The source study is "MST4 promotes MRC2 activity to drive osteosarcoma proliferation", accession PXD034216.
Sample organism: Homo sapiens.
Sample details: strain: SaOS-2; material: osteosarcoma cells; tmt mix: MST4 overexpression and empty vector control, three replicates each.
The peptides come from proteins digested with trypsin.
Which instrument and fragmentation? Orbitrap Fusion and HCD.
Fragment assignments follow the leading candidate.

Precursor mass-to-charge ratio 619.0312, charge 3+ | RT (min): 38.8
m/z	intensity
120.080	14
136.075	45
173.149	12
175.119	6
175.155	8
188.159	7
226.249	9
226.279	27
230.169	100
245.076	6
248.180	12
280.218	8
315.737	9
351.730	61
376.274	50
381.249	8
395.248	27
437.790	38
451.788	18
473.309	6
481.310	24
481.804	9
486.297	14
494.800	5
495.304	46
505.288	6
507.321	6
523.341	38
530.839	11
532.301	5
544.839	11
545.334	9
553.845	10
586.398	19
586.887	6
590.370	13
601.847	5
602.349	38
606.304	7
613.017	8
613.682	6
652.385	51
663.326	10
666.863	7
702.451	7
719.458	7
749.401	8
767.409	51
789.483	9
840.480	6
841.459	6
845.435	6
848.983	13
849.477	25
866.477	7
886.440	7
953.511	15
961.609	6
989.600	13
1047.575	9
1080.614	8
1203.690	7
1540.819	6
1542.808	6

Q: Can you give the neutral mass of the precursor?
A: Multiplying (m/z − 1.00728) by 3 gives a neutral mass of 1854.072 Da.

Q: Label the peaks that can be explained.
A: 376.274 [y1 +K(+229.16)], 523.341 [y2 +F], 652.385 [y3 +E], 767.409 [y4 +N(+0.98)], 866.477 [y5 +V], 953.511 [y6 +S], 702.451 [b2 +(+229.16)-K(+229.16)D], 351.730 [b2^2], 789.483 [b3 +S], 395.248 [b3^2], 451.788 [b4^2 +L], 989.600 [b5 +S], 495.304 [b5^2], 544.839 [b6^2 +V], 1203.690 [b7 +N(+0.98)], 602.349 [b7^2], 666.863 [b8^2 +E], 749.401 [y4-18], 486.297 [b5-18^2], 961.609 [a5], 613.017 [precursor-18^3], 245.076 [internal N(+0.98)E], 120.080 [immonium F], 230.169 [cleaved tag]

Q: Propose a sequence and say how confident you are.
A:
#1 (+229.16)-K(+229.16)DSLSVN(+0.98)EFK(+229.16) 99%

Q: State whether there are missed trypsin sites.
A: 1 left uncut: after K1.

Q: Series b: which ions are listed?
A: b2, b3, b4, b5, b6, b7 and b8.

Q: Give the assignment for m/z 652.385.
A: At m/z 652.385 the ion is y3, which denotes the last 3 residues (EFK), charge 1+.